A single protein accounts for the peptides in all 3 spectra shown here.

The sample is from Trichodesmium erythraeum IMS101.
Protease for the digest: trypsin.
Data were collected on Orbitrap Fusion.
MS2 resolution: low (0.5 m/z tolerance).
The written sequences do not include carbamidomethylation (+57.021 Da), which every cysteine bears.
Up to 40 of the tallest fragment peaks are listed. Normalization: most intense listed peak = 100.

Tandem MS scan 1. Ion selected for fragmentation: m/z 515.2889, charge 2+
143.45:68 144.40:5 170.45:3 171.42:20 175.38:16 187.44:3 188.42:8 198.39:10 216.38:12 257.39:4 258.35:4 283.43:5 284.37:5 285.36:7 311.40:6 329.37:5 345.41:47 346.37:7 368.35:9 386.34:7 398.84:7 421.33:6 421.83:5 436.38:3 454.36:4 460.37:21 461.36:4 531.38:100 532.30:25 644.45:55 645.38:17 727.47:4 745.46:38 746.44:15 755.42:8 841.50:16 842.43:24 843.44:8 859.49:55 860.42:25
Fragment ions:
* 143.45 = a2
* 171.42 = b2
* 175.38 = y1
* 285.36 = b3
* 345.41 = y3
* 368.35 = b4-H2O
* 386.34 = b4
* 460.37 = y4
* 461.36 = y4 isotope
* 531.38 = y5
* 532.30 = y5 isotope
* 644.45 = y6
* 645.38 = y6 isotope
* 727.47 = y7-H2O
* 745.46 = y7
* 746.44 = y7 isotope
* 841.50 = y8-H2O
* 842.43 = y8-NH3
* 843.44 = y8-NH3 isotope
* 859.49 = y8
* 860.42 = y8 isotope
Candidates:
  GINTLADAVR (prob. 99%)

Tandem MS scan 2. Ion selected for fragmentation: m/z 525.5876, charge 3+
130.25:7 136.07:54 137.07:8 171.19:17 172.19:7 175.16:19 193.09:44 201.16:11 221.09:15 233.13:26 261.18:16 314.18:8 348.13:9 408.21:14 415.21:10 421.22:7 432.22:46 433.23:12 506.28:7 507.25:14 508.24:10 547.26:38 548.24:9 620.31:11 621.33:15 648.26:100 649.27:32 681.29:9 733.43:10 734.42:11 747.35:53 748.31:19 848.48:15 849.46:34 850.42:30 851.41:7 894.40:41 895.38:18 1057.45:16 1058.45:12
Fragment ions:
* 136.07 = immonium Y
* 175.16 = y1
* 193.09 = a2
* 221.09 = b2
* 421.22 = b4
* 432.22 = y3
* 433.23 = y3 isotope
* 547.26 = y4
* 548.24 = y4 isotope
* 621.33 = y10 2+
* 648.26 = y5
* 649.27 = y5 isotope
* 681.29 = b6
* 747.35 = y6
* 748.31 = y6 isotope
* 894.40 = y7
* 895.38 = y7 isotope
* 1057.45 = y8
* 1058.45 = y8 isotope
Candidates:
  GYLSPYFVTDQER (prob. 99%)

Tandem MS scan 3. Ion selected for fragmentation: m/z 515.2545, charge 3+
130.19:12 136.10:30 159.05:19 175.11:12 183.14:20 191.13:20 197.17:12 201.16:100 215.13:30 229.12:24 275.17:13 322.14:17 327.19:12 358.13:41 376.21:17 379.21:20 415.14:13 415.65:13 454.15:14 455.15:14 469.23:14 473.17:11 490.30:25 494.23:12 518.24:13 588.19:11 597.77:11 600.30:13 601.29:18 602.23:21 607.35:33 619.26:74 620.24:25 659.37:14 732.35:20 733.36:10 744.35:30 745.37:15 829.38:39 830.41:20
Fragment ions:
* 201.16 = a2
* 229.12 = b2
* 275.17 = y3
* 358.13 = b3
* 376.21 = y4
* 415.14 = y8 2+
* 454.15 = b8-H2O 2+ or b4-NH3
* 473.17 = y5-NH3 or y9 2+
* 490.30 = y5
* 600.30 = b5
* 601.29 = y6-H2O
* 602.23 = y6-NH3
* 619.26 = y6
* 620.24 = y6 isotope
* 732.35 = y7
* 733.36 = y7 isotope
* 829.38 = y8
* 830.41 = y8 isotope
Candidates:
  DIELEDPLENTGAK (prob. 99%)

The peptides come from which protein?
Chaperonin GroEL 1 (groEL1, Q119S1).

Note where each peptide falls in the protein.
GINTLADAVR (18-27), DIELEDPLENTGAK (58-71), GYLSPYFVTDQER (196-208).

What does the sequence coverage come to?
Of 561 residues, they cover 37 (7%).